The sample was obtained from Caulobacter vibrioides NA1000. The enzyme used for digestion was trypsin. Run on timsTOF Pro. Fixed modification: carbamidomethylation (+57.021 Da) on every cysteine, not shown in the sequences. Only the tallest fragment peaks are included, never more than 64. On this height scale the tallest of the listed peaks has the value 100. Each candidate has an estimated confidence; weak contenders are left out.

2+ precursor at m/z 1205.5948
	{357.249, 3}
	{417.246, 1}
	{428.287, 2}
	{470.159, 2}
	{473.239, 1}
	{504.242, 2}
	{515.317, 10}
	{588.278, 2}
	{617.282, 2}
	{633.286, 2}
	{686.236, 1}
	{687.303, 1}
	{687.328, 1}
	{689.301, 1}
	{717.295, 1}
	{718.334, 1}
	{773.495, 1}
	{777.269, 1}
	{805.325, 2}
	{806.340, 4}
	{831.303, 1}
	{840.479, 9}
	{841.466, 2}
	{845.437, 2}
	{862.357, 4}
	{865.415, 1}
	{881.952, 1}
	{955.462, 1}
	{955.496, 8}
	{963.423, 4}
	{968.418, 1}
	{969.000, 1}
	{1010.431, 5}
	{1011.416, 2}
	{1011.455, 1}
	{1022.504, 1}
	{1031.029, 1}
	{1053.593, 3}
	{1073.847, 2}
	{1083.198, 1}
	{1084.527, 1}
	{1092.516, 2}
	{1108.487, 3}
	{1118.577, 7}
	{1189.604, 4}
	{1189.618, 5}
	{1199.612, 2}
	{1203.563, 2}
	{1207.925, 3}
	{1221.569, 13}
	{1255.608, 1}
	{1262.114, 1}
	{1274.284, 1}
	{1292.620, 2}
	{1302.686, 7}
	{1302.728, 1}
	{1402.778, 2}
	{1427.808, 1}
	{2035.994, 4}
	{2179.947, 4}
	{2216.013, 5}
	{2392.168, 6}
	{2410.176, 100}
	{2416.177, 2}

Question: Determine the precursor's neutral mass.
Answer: 2409.175 Da = 2 × (m/z − 1.00728).

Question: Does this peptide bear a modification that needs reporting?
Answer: No, there is none to report.

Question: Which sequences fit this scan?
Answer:
  LFDQEGDGFVLAYDPDISAPIK (near certain, 99%)

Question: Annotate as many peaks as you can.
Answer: 357.249 [y3]; 417.246 [int. GFVL]; 428.287 [y4]; 504.242 [b4]; 515.317 [y5]; 633.286 [b5]; 805.325 [b7]; 840.479 [y8]; 862.357 [b8]; 955.496 [y9]; 1108.487 [b10]; 1118.577 [y10]; 1189.604 [y11]; 1203.563 [b11-H2O]; 1221.569 [b11]; 1292.620 [b12]; 1302.686 [y12]; 2410.176 [parent]